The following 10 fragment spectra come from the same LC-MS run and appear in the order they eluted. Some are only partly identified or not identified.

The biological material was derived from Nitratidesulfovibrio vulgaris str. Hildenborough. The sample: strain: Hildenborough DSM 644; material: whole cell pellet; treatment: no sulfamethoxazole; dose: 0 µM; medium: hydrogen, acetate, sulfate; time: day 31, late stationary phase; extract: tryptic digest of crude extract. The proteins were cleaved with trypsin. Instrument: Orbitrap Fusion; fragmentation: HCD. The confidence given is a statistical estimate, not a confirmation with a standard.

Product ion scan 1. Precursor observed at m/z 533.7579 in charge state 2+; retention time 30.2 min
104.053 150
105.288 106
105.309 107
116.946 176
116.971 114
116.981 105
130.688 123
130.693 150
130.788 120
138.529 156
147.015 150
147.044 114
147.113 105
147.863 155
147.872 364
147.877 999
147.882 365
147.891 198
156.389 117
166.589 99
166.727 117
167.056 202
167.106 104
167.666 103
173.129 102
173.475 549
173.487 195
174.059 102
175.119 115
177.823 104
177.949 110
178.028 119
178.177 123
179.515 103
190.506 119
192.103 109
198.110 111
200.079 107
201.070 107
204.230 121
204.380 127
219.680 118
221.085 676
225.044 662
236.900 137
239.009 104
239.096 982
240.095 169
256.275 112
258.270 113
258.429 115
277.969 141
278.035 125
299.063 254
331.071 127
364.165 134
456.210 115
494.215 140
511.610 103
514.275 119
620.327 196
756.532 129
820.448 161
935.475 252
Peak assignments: immonium M at 104.053 | y(1)+ at 147.113 | y(6)+ at 620.327 | y(8)+ at 820.448 | y(9)+ at 935.475
Assignment: MDSLTGDVTK
How sure: 0.90
Modified residues: none | Source protein: Polyribonucleotide nucleotidyltransferase (pnp, Q72ER6) | Species: Nitratidesulfovibrio vulgaris

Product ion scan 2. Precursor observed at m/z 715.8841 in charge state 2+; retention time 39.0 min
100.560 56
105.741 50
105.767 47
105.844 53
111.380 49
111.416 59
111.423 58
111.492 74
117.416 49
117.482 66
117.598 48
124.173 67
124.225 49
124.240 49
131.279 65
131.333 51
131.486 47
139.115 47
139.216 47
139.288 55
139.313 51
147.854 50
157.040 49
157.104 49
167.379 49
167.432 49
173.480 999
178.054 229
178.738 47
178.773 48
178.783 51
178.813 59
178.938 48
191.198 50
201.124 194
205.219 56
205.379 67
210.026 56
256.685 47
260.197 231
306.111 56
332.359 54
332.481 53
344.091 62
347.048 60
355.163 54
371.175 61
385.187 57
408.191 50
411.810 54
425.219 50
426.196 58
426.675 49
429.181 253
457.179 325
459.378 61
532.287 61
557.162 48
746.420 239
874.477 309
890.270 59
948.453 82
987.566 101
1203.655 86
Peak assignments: a(2)+ at 201.124 | b(4)-H2O+ at 355.163 | b(5)-H2O+ at 426.196 | y(5)+ at 532.287 | y(7)+ at 746.420 | y(8)+ at 874.477 | y(9)+ at 987.566
Assignment: EVGSAIQTIQTGAR
How sure: 0.90
Modified residues: none | Source protein: Methyl-accepting chemotaxis protein (DVU_3082, Q726M4) | Species: Nitratidesulfovibrio vulgaris

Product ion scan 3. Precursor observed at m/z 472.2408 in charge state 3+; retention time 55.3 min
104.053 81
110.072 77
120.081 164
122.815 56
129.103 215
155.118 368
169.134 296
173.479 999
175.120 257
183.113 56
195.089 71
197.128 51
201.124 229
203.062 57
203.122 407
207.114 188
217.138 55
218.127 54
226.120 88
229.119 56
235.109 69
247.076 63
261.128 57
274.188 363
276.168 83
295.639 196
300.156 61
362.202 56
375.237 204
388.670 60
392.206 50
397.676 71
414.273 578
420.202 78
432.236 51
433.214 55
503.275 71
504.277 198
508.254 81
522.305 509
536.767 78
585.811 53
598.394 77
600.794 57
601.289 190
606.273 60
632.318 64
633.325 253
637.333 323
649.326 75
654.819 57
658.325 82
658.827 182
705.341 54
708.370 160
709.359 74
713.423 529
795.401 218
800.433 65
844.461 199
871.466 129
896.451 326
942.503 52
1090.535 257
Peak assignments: immonium H at 110.072 | immonium F at 120.081 | a(2)+ at 169.134 | y(1)+ at 175.120 | b(2)+ at 197.128 | y(2)+ at 276.168 | y(3)+ at 375.237 | int PQGH at 420.202 | y(9)-H2O++ at 508.254 | y(4)+ at 522.305 | y(10)-H2O++ at 536.767 | y(11)-H2O++ at 600.794 | y(11)-NH3++ at 601.289 | y(5)+ at 637.333 | y(12)-H2O++ at 649.326 | y(12)++ at 658.325 | y(6)+ at 708.370 | y(7)+ at 795.401 | y(8)+ at 896.451 | y(10)+ at 1090.535
Assignment: VPQGHTSADFVTR
How sure: 0.99
Modified residues: none | Source protein: LL-diaminopimelate aminotransferase (dapL, Q72BI1) | Species: Nitratidesulfovibrio vulgaris

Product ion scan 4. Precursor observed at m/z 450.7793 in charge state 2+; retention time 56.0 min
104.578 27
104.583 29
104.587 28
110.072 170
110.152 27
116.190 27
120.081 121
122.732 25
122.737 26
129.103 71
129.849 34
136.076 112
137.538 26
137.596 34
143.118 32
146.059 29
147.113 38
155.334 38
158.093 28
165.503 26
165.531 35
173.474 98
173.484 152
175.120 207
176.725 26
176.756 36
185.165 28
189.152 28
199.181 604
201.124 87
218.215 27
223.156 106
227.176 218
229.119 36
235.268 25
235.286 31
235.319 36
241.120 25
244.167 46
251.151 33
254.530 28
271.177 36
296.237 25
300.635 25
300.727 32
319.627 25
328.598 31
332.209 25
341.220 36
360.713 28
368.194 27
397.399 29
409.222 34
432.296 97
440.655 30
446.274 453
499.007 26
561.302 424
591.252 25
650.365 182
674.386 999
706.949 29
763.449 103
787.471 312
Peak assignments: y(1)-NH3+ at 158.093 | y(1)+ at 175.120 | a(2)+ at 199.181 | int LD-CO at 201.124 | b(2)+ at 227.176 | int LD at 229.119 | y(2)-NH3+ at 271.177 | y(4)+ at 446.274 | y(5)+ at 561.302 | y(6)+ at 674.386 | y(7)+ at 787.471
Assignment: ILLDSAIR
How sure: 0.99
Modified residues: none | Source protein: Large ribosomal subunit protein bL9 (rplI, Q72DH1) | Species: Nitratidesulfovibrio vulgaris

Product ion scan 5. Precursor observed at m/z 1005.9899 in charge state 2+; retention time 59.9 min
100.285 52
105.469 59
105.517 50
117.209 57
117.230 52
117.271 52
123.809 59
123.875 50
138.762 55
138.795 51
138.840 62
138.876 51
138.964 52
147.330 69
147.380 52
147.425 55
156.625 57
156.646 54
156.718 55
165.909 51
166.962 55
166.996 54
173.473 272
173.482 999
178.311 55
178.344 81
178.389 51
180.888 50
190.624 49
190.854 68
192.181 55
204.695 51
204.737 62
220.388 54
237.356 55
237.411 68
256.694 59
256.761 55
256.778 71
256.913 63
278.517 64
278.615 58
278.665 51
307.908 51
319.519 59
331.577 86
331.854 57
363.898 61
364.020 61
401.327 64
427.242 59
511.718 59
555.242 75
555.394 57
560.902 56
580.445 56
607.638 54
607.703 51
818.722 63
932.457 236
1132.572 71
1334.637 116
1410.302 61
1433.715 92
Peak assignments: y(11)+ at 932.457 | y(13)+ at 1132.572 | y(15)+ at 1334.637 | y(16)+ at 1433.715
Assignment: TTFEVVSDSIGSQGSVAGGGR
How sure: 0.60

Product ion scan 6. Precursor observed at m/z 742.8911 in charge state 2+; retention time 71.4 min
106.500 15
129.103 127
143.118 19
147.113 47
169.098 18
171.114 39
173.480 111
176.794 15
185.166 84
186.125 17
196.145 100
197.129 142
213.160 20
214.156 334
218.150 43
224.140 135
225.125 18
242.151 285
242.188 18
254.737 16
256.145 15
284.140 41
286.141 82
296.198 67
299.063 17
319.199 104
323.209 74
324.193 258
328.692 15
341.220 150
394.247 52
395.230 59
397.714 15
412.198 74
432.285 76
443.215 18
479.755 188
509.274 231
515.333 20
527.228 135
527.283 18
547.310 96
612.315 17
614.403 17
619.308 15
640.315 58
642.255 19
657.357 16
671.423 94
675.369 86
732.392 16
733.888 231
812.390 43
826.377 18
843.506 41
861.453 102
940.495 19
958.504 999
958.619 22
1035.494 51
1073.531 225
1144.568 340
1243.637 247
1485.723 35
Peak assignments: y(1)-H2O+ at 129.103 | int VA-CO at 143.118 | y(1)+ at 147.113 | int VA at 171.114 | int LV-CO at 185.166 | int LV at 213.160 | a(2)+ at 214.156 | y(2)+ at 218.150 | b(2)-H2O+ at 224.140 | b(2)-NH3+ at 225.125 | b(2)+ at 242.151 | int PW-CO at 256.145 | int PW at 284.140 | int VAD at 286.141 | y(3)+ at 319.199 | b(3)-H2O+ at 323.209 | b(3)-NH3+ at 324.193 | b(3)+ at 341.220 | b(4)-H2O+ at 394.247 | b(4)-NH3+ at 395.230 | int PWQ at 412.198 | y(4)+ at 432.285 | y(8)++ at 479.755 | b(5)-H2O+ at 509.274 | int DPWQ at 527.228 | b(5)+ at 527.283 | y(5)+ at 547.310 | int PWQDI at 640.315 | y(6)-H2O+ at 657.357 | y(6)+ at 675.369 | precursor-H2O++ at 733.888 | y(7)+ at 861.453 | y(8)-H2O+ at 940.495 | y(8)+ at 958.504 | b(9)-H2O+ at 1035.494 | y(9)+ at 1073.531 | y(10)+ at 1144.568 | y(11)+ at 1243.637
Assignment: QLVADPWQDITAK
How sure: 0.99
Modified residues: none | Source protein: Small ribosomal subunit protein bS1 (rpsA, Q726F8) | Species: Nitratidesulfovibrio vulgaris

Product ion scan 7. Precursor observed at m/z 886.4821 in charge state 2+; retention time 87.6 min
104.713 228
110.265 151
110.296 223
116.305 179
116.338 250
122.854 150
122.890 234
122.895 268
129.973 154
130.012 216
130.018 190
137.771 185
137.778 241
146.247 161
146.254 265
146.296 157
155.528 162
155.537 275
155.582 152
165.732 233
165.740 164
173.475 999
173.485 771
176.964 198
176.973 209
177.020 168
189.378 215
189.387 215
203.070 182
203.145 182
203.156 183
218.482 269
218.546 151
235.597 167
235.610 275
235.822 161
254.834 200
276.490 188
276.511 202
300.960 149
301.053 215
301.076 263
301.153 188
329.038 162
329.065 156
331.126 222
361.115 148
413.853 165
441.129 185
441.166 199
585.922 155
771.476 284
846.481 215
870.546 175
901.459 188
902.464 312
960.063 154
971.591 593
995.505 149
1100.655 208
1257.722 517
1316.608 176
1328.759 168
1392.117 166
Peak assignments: y(7)+ at 771.476 | y(8)+ at 870.546 | y(9)+ at 971.591 | y(12)+ at 1257.722 | y(13)+ at 1328.759
Assignment: LSQDAGTQTVALADLLR
How sure: 0.90
Modified residues: none | Source protein: Arginine N-succinyltransferase, beta subunit, putative (DVU_1592, Q72BP2) | Species: Nitratidesulfovibrio vulgaris

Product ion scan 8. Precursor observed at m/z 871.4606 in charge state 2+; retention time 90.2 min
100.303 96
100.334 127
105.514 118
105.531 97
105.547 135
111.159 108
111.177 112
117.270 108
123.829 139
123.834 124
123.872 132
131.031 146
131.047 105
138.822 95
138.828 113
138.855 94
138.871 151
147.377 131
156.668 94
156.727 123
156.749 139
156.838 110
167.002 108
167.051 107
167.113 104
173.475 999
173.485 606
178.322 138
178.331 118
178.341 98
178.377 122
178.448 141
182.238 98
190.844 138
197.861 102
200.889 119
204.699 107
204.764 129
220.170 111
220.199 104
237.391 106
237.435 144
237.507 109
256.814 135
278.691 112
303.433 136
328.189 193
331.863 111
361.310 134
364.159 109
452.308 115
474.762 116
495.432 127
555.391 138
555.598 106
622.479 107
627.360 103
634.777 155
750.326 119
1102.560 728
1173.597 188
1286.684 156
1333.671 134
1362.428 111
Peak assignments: b(3)+ at 328.189 | y(11)+ at 1102.560 | y(12)+ at 1173.597
Assignment: VLDLGAAPGSWSLGAAEK
How sure: 0.60

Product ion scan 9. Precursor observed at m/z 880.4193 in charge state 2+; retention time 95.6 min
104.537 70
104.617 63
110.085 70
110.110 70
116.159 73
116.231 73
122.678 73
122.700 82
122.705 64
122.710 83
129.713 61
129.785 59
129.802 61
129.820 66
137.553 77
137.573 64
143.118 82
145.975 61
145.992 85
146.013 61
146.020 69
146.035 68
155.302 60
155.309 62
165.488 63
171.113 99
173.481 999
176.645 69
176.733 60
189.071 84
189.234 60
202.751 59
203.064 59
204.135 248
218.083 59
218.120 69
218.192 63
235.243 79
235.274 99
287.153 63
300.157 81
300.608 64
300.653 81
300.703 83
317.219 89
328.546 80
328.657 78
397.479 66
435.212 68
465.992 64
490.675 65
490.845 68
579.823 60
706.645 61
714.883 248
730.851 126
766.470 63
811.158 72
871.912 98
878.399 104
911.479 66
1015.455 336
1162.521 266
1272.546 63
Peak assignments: a(2)+ at 143.118 | b(2)+ at 171.113 | y(2)+ at 204.135 | b(3)+ at 300.157 | y(3)+ at 317.219 | y(13)++ at 730.851 | precursor-NH3++ at 871.912 | y(8)+ at 878.399 | y(9)+ at 1015.455 | y(10)+ at 1162.521
Assignment: AVEANIFHMGEEDLGK
How sure: 0.90
Modified residues: none | Source protein: Glutamine synthetase, type I (glnA, Q725N2) | Species: Nitratidesulfovibrio vulgaris

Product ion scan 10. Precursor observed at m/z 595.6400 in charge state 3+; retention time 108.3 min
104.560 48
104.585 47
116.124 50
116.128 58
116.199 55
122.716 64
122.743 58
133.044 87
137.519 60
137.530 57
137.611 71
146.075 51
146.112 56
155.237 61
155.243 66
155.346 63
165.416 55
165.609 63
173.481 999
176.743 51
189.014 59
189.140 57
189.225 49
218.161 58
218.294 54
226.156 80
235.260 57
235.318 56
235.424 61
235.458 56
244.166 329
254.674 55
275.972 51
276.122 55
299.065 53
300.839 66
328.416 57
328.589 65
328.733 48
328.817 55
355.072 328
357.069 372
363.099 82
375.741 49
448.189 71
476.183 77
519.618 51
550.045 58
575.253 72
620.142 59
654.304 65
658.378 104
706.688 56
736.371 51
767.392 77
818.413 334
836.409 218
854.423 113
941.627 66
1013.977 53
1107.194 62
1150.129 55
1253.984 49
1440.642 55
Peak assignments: immonium C(cam) at 133.044 | y(2)-H2O+ at 226.156 | y(2)+ at 244.166 | int C(+57.02)SD at 363.099 | int SIC(+57.02)S at 448.189 | int IC(+57.02)SD at 476.183 | b(6)+ at 654.304 | y(6)+ at 658.378 | b(7)+ at 767.392 | y(7)+ at 818.413 | b(8)-H2O+ at 836.409 | b(8)+ at 854.423
Assignment: VANHTMLSIC(+57.02)SDIVPK
How sure: 0.90
Modified residues: carbamidomethylation on C10 | Source protein: Periplasmic [NiFe] hydrogenase small subunit 1 (hynB1, Q06173) | Species: Nitratidesulfovibrio vulgaris